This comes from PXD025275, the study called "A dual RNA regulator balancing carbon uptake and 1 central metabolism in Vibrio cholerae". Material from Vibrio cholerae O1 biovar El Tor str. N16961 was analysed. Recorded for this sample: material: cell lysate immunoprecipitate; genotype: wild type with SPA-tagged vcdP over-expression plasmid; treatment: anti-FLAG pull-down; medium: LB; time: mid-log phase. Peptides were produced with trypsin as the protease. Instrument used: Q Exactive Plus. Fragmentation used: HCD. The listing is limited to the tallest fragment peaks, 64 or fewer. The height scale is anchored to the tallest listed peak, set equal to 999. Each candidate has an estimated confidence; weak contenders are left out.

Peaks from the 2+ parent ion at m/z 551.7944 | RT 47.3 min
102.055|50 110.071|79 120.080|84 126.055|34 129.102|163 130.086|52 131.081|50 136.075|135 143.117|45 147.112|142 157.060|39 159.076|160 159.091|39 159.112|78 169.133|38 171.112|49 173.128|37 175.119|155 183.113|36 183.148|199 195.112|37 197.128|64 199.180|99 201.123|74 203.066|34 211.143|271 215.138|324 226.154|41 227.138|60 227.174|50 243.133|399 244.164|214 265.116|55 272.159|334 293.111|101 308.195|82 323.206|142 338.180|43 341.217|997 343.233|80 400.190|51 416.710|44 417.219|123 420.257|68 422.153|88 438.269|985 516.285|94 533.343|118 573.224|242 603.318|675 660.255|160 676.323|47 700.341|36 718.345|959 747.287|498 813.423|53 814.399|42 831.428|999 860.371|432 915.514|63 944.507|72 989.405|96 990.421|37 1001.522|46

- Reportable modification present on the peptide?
  The answer is no.

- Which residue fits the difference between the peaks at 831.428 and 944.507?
  Subtraction gives 113.079, which matches the residue mass of leucine or isoleucine (L/I) (113.084).

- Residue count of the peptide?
  The peptide has 10 residues.

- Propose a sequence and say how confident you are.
  TGILDSVNQR - 0.99

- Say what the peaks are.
  831.428 is y7 | 718.345 is y6 | 603.318 is y5 | 272.159 is b3 | 244.164 is a3 | 159.076 is b2 | 175.119 is y1 | 417.219 is y3 | 516.285 is y4 | 944.507 is y8 | 813.423 is y7-H2O | 400.190 is y3-NH3 | 131.081 is a2 | 1001.522 is y9 | 814.399 is y7-NH3 | 700.341 is y6-H2O

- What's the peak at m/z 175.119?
  The peak at m/z 175.119 is the ion y1, which here means the last residue (R), charge 1+.

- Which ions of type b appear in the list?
  b2 and b3.

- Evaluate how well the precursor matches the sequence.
  The calculated value is m/z 551.7962, and the resulting error is -3.3 ppm.